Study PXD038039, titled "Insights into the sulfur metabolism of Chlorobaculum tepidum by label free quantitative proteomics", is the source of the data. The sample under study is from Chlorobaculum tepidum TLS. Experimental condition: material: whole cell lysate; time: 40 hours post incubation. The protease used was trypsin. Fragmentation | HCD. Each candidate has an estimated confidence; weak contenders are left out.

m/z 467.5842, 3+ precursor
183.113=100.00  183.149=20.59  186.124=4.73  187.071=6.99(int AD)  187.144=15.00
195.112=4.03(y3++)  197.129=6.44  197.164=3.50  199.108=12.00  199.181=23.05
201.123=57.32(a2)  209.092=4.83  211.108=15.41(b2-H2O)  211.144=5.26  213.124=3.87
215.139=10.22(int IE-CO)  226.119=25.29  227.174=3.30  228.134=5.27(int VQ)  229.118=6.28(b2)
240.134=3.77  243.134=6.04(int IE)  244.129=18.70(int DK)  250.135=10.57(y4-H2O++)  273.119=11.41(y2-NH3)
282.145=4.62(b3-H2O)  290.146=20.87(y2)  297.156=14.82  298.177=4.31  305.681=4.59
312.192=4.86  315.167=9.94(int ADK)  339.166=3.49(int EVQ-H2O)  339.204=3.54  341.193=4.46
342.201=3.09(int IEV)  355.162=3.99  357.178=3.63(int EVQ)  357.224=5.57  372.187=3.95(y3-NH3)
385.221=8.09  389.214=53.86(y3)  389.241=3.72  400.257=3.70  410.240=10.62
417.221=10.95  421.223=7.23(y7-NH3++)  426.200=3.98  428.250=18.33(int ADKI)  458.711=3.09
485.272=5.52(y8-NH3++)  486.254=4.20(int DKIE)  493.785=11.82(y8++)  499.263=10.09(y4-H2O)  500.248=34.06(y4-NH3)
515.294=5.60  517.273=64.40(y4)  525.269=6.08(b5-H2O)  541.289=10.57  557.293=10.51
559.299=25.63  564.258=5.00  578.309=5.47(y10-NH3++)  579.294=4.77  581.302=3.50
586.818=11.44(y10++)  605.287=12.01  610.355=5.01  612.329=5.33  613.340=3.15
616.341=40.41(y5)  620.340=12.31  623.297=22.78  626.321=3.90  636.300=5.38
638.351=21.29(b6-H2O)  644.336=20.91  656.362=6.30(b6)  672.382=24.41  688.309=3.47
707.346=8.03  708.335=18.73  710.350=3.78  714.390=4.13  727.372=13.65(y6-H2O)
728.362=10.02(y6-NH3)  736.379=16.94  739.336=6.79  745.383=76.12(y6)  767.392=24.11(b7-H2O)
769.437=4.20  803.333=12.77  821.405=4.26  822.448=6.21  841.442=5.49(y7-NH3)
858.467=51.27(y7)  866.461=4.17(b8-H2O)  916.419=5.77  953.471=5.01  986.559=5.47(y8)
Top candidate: EVADKIEVQVDR
Chance of being right: 0.99
Runners-up: nothing close
Modifications: none
Elemental formula: C59H101N17O22
Calculated monoisotopic mass: 1399.7307 Da
Precursor error: +0.0 ppm
Matched intensity: 53%
Bond coverage: 8 of 11
Organism: Chlorobaculum tepidum
Observed mass: 1399.731 Da